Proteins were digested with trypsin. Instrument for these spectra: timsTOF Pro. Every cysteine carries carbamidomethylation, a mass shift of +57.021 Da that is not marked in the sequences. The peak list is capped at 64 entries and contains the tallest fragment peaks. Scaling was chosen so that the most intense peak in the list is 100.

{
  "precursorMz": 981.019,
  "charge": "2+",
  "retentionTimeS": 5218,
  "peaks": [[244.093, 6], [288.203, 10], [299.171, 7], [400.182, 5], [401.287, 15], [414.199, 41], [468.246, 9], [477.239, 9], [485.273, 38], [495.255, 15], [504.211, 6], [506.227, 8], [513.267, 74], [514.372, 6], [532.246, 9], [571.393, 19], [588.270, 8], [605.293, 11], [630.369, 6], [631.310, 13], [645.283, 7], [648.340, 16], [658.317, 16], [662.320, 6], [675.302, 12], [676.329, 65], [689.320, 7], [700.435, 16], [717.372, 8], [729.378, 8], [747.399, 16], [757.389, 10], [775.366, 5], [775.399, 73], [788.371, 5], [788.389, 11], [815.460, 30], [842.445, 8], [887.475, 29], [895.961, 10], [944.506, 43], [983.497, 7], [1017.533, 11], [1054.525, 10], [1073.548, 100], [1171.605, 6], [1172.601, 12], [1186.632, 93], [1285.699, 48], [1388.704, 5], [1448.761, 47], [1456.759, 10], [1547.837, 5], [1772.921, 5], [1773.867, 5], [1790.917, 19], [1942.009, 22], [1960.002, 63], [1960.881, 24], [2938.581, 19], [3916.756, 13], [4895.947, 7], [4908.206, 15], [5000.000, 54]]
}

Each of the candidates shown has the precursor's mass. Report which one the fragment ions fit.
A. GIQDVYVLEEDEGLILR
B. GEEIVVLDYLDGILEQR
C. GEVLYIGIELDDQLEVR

Candidate A: GIQDVYVLEEDEGLILR.

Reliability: 99%
Peak labels: internal QD 244.09 | y2 288.20 | b3 299.17 | y3 401.29 | b4 414.20 | a5 485.27 | b5-H2O 495.26 | internal QDVY 506.23 | b5 513.27 | y4 514.37 | y5 571.39 | a6 648.34 | b6-H2O 658.32 | b6 676.33 | y6 700.44 | a7 747.40 | b7-H2O 757.39 | b7 775.40 | y7 815.46 | y15++ 895.96 | y8 944.51 | b9 1017.53 | y9 1073.55 | y10 1186.63 | y11 1285.70 | y12 1448.76 | y13 1547.84 | y15-H2O 1772.92 | y15 1790.92